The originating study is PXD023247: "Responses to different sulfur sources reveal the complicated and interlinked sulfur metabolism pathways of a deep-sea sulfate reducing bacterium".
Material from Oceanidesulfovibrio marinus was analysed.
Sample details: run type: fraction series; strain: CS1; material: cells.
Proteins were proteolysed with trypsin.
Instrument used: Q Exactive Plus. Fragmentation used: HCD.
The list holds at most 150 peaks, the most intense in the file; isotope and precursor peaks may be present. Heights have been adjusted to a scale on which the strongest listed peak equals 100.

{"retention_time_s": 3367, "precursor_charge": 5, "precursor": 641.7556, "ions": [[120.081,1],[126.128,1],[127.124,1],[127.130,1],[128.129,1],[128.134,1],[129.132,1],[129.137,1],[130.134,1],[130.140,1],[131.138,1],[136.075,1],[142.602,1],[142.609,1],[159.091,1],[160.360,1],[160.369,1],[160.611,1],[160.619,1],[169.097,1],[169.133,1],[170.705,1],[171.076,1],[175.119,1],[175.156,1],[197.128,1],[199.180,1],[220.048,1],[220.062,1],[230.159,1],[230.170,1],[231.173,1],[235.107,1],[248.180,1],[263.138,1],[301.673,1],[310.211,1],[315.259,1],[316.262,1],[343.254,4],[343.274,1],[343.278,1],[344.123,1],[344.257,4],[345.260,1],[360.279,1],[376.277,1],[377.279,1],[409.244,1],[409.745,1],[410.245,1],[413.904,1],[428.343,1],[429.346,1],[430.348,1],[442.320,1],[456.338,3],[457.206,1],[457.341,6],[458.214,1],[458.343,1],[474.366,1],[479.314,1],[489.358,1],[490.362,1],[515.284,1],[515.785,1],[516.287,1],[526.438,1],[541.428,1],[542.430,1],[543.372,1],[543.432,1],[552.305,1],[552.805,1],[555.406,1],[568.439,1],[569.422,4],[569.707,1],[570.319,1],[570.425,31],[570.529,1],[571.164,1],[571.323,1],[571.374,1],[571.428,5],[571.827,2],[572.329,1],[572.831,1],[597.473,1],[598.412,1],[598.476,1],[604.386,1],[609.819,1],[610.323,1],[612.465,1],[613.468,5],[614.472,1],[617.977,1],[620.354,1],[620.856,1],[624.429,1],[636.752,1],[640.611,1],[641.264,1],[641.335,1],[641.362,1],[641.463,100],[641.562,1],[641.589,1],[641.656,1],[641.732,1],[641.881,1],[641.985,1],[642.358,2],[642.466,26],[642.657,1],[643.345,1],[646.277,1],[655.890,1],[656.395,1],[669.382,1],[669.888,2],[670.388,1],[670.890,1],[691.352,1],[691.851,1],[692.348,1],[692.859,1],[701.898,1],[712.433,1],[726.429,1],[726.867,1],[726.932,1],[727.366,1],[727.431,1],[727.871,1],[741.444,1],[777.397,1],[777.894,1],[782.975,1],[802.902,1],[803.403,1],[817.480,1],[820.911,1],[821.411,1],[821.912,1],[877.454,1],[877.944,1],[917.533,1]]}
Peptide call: [+229.1629]-DK[+229.1629]DPDIPVILSTAYDSFQHDLK[+229.1629]
P(correct): 0.90
Modifications: a TMT 6/10/11-plex tag on the N-terminus, a TMT 6/10/11-plex tag on K2 and a TMT 6/10/11-plex tag on K22
Molecular formula: C137[13C]12H233N30[15N]3O44
Monoisotopic mass: 3203.7323 Da
Precursor mass error: +2.9 ppm
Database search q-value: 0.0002
Protein: Response regulator (DQK91_20155, A0A6P1ZEZ2)
Protein positions: 73-94
Neutral mass: 3203.742 Da
Order not fixed by the main ion series: D1-D3, P4-D5, S16-Q18
Fragment matches: 120.081 = immonium F, 126.128 = tag reporter, 127.124 = tag reporter, 127.130 = tag reporter, 128.129 = tag reporter, 128.134 = tag reporter, 129.132 = tag reporter, 129.137 = tag reporter, 130.134 = tag reporter, 130.140 = tag reporter, 131.138 = tag reporter, 136.075 = immonium Y, 230.170 = cleaved tag, 231.173 = cleaved tag iso1, 376.277 = y1, 377.279 = y1 iso1, 409.244 = b3^2, 409.745 = b3^2 iso1, 410.245 = b3^2 iso2, 489.358 = y2, 490.362 = y2 iso1, 515.284 = b5^2, 515.785 = b5^2 iso1, 516.287 = b5^2 iso2, 552.305 = y7^2, 552.805 = y7^2 iso1, 571.827 = b6^2, 572.329 = b6^2 iso1, 572.831 = b6^2 iso2, 604.386 = y3, 609.819 = y8^2, 610.323 = y8^2 iso1, 620.354 = b7^2, 620.856 = b7^2 iso1, 669.888 = b8^2, 670.388 = b8^2 iso1, 670.890 = b8^2 iso2, 691.352 = y9^2, 691.851 = y9^2 iso1, 692.348 = y9^2 iso2, 726.429 = b9^2, 726.867 = y10^2, 726.932 = b9^2 iso1, 727.366 = y10^2 iso1, 727.431 = b9^2 iso2, 727.871 = y10^2 iso2, 741.444 = y4, 777.397 = y11^2, 777.894 = y11^2 iso1, 782.975 = b10^2, 817.480 = b3, 820.911 = y12^2, 821.411 = y12^2 iso1, 821.912 = y12^2 iso2, 877.454 = y13^2